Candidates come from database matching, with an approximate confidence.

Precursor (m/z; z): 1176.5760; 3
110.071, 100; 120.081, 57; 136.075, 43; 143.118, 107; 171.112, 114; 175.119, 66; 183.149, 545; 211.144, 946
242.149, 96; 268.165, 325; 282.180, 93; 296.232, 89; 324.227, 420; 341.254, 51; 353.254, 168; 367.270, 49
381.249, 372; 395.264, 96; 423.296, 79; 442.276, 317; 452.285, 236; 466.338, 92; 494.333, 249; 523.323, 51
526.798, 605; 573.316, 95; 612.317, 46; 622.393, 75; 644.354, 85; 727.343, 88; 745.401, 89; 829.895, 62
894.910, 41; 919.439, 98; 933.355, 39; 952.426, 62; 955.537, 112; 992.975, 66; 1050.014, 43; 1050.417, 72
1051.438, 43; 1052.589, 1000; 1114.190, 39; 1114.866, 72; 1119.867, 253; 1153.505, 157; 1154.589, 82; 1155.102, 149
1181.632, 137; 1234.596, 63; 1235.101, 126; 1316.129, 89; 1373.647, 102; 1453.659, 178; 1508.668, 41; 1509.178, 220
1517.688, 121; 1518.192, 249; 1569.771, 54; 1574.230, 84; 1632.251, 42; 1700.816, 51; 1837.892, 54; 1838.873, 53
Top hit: VAPLIQC[Carbamidomethyl]DYC[Carbamidomethyl]PLLFHMDC[Carbamidomethyl]LEPPLTAMPLGR (confidence 0.99)
Molecular formula: C157H247N39O43S5 | Calculated mass: 3526.6944 Da | Precursor mass error: +3.3 ppm | Backbone bonds with an ion: 21 of 29 | Precursor neutral mass: 3526.706 Da | Order not fixed by the main ion series: V1-A2, P11-L13, D17-L19, P22-L23, P27-G29
Explained peaks:
110.071  imm. H
120.081  imm. F
136.075  imm. Y
143.118  a2
171.112  b2
175.119  y1
183.149  int(PL-CO)
211.144  int(PL)
242.149  int(IQ)
268.165  b3
282.180  int(APL)
324.227  int(PLI)
353.254  a4
381.249  b4
395.264  int(APLI)
442.276  y4
452.285  int(PLIQ)
466.338  a5
494.333  b5
526.798  y10²⁺
573.316  y5
612.317  int(PLIQC[Carbamidomethyl])
622.393  b6
644.354  y6
727.343  int(PLIQC[Carbamidomethyl]D)
745.401  y7
919.439  y16²⁺
955.537  y9
992.975  y17²⁺
1052.589  y10
1119.867  y28³⁺
1154.589  y20²⁺
1181.632  y11
1234.596  y21²⁺
1235.101  y21²⁺ isotope
1316.129  y22²⁺
1373.647  y23²⁺
1453.659  y24²⁺
1509.178  y25-NH3²⁺
1517.688  y25²⁺
1518.192  y25²⁺ isotope
1569.771  y14
1574.230  y26²⁺
1700.816  y15

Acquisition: The sample under study is from Homo sapiens. Conditions of this sample: method: strong cation exchange fractionation; extract: strong cation exchange peptide fraction; fraction: SCX fraction X. Protease used: trypsin. The method of fragmentation was HCD.